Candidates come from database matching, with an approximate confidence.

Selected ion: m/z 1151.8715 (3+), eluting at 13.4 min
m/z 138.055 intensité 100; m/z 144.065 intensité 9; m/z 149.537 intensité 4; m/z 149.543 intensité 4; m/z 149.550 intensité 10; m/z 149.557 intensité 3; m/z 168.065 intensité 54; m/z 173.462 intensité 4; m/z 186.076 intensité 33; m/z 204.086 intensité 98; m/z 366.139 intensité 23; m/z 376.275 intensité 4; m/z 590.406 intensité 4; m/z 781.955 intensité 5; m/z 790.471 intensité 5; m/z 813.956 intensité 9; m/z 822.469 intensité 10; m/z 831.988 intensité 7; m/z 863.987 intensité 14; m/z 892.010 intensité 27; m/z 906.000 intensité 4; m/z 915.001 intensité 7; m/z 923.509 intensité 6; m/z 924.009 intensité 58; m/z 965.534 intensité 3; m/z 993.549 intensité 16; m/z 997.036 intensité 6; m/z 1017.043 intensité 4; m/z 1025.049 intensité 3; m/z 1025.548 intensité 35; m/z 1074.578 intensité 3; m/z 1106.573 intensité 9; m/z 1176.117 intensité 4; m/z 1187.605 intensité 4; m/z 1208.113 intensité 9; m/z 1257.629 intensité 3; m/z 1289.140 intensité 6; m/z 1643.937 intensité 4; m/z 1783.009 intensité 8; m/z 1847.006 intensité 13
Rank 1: (+229.16)-NM(+15.99)QIAN(+1809.67)HTLK(+229.16), 90%
Modifications: a TMT 6/10/11-plex tag on the N-terminus, oxidation on M2, an N-glycan of composition HexNAc5Hex4Fuc1 on N6 and a TMT 6/10/11-plex tag on K10; Protein's organism: Homo sapiens; Neutral mass: 3452.593 Da
Explained peaks:
  376.28 y1
  590.41 y3
  138.06 HexNAc fragment oxonium
  144.07 HexNAc fragment oxonium
  168.07 HexNAc-2H2O oxonium
  186.08 HexNAc-H2O oxonium
  204.09 HexNAc oxonium
  366.14 HexHexNAc oxonium
  822.47 Y0^2
  924.01 Y1^2
  997.04 Y1+Fuc^2
  1025.55 Y2^2
  1106.57 Y3^2
  1187.61 Y4^2
  1643.94 Y0
  1847.01 Y1

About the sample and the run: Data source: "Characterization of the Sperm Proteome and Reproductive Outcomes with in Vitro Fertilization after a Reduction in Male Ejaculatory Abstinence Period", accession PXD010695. The material is from Homo sapiens. Experimental condition: material: sperm from semen; clinical group: normal. Digest: trypsin. The measurements used Orbitrap Fusion as the mass spectrometer and HCD for fragmentation.